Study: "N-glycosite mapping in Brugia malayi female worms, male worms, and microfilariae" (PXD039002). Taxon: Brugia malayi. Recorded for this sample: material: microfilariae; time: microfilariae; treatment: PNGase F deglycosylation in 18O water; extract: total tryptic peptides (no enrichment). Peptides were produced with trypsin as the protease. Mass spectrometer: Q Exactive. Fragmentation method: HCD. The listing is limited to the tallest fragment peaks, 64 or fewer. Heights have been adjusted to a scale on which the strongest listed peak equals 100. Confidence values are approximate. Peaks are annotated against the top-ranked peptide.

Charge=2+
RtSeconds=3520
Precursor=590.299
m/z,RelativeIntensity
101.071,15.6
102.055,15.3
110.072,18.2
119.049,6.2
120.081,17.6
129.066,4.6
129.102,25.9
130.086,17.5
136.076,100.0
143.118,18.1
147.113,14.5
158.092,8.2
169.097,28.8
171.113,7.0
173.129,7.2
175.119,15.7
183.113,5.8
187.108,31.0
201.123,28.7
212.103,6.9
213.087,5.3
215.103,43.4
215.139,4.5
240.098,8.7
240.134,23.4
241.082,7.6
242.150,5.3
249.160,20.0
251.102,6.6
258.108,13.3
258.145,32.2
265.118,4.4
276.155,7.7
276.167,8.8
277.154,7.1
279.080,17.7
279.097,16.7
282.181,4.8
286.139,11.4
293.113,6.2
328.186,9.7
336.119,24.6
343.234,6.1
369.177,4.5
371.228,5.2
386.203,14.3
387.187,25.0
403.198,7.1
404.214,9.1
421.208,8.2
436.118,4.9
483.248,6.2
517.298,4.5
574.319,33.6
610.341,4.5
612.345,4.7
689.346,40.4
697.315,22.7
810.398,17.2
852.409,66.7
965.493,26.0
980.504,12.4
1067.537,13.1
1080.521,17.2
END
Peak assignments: 147.113 [y1], 276.155 [y2], 404.214 [y3], 517.298 [y4], 574.319 [y5], 689.346 [y6], 852.409 [y7], 965.493 [y8], 483.248 [y8++], 1080.521 [y9], 215.103 [b2], 328.186 [b3], 129.102 [y1-H2O], 130.086 [y1-NH3], 258.145 [y2-H2O], 386.203 [y3-H2O], 387.187 [y3-NH3], 187.108 [a2], 143.118 [int(GL-CO)], 171.113 [int(GL)], 240.098 [int(QE-H2O)], 242.150 [int(LQ)], 249.160 [int(IY-CO)], 251.102 [int(YD-CO)], 258.108 [int(QE)], 277.154 [int(IY)], 279.097 [int(YD)], 286.139 [int(DGL)], 336.119 [int(YDG)], 101.071 [imm(Q)], 102.055 [imm(E)], 136.076 [imm(Y)]
Candidate: VDIYDGLQEK
Confidence: 0.99
Modified residues: none
Calculated monoisotopic mass: 1178.5819 Da
Bond coverage: 9 of 9
Taxon: Brugia malayi
Likely co-fragmented peptide: ISGLIYEETR (2+), giving 175.119 [y1], 201.123 [b2], 276.167 [y2], 371.228 [b4], 697.315 [y5], 810.398 [y6], 980.504 [y8], 1067.537 [y9]